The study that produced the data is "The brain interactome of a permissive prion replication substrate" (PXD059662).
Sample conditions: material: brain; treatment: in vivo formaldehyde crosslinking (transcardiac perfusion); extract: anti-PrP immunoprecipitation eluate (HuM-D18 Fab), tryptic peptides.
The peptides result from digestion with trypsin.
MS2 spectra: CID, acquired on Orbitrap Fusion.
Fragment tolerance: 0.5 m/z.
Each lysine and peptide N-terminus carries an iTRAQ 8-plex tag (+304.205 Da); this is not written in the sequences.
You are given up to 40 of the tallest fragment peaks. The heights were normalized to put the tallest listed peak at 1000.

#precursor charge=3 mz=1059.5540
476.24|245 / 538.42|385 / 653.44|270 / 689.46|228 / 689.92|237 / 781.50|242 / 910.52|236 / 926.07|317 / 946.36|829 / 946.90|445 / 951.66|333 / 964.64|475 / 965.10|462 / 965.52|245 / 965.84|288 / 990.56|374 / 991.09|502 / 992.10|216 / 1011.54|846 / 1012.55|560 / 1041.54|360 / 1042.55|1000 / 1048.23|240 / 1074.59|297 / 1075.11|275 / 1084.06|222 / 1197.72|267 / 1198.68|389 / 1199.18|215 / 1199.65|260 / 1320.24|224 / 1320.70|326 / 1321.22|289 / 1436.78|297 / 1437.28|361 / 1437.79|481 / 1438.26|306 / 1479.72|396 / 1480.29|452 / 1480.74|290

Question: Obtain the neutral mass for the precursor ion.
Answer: M = (m/z − 1.00728) × 3 = 3175.640 Da.

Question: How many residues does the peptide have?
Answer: It has 21 residues.

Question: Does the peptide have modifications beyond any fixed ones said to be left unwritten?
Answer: Modifications to report: none.

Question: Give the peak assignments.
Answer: b3++ (476.24), y2 (538.42), y3 (653.44), b7++ (689.46), y4 (781.50), y5 (910.52), b12++ (926.07), b3 (951.66), y15++ (964.64), b13++ (990.56), y6 (1011.54), y6 13C (1012.55), b15-H2O++ (1074.59), b15++ (1084.06), y8 (1197.72), b17++ (1198.68), b19++ (1320.24), y10-H2O or a8 (1436.78)

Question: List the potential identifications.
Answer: KVDNALQSGNSQESVTEQDSK (prob. 99%)

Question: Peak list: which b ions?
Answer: b3, b7, b12, b13, b15, b17 and b19.

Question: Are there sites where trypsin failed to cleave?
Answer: 1 left uncut: after K1.

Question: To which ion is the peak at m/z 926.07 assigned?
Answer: The annotation at m/z 926.07 is b12++, which stands for the first 12 residues (KVDNALQSGNSQ), charge 2+.